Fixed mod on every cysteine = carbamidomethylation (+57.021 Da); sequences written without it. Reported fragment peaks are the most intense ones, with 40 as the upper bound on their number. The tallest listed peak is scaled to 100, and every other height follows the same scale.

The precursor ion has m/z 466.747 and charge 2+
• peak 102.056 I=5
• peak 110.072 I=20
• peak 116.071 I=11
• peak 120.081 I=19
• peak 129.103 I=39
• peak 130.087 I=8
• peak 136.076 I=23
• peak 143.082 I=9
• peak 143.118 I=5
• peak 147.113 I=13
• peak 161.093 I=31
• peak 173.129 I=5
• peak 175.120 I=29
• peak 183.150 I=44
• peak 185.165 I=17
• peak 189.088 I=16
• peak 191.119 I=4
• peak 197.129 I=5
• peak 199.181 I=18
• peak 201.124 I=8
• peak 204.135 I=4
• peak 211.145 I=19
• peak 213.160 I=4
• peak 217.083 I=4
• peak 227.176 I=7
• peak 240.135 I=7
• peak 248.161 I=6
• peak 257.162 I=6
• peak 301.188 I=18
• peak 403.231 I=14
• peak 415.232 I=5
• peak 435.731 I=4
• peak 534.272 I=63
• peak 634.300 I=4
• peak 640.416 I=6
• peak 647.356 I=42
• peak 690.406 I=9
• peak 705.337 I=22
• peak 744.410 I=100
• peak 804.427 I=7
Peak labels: [(744.410, "y6"), (534.272, "y4"), (183.150, "int. PL-28"), (647.356, "y5"), (161.093, "a2"), (175.120, "y1"), (211.145, "int. PL"), (189.088, "b2"), (403.231, "y3")]
Suggested sequence: TSPLMLDR
Probability: 0.99
Could also be: n/a
Modifications: none | Formula: C39H69N11O13S | Calculated mass: 931.4797 Da | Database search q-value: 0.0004 | From protein: Serine/arginine repetitive matrix protein 2 (Srrm2, Q8BTI8) | Protein's organism: Mus musculus | Observed mass: 931.479 Da | Residues the ladder does not order: T1-S2, L6-D7

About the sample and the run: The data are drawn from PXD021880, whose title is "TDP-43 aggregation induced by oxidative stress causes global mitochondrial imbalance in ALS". The analysed material came from Mus musculus. Proteins were proteolysed with trypsin. The experiment used Q Exactive HF as its mass spectrometer. The software merged each recognised isotope cluster into one peak at charge 1.